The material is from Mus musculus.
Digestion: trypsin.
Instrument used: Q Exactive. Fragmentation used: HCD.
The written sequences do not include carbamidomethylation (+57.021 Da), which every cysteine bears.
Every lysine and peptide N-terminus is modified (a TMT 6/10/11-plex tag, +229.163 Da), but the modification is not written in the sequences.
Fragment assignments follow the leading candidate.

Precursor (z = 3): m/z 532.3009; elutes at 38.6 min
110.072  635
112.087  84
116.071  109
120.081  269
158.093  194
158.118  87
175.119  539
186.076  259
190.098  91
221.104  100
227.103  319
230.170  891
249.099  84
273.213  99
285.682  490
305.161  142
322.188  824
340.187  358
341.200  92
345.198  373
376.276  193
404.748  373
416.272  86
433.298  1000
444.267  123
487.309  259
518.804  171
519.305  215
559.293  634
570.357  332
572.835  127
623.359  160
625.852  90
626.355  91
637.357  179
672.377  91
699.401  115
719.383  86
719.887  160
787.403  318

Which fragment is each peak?
whole tag (230.17), y2 (322.19), b3 (559.29), y1 (175.12), b1 (345.20), y4++ (404.75), b5 (787.40), imm. F (120.08), KE internal (487.31), y6++ iso1 (519.31), y1-NH3 (158.09), b7++ (637.36), y6++ (518.80), y2-NH3 (305.16), b6++ (572.84), b2 (444.27), b4 (672.38), y8++ iso1 (626.36), y8++ (625.85), a2 (416.27), imm. R-NH3 (112.09)

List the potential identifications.
* DVDLDKEFR (confidence 99%)

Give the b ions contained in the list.
b1, b2, b3, b4, b5, b6 and b7.

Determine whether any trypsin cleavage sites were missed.
Total missed: 1 (after K6).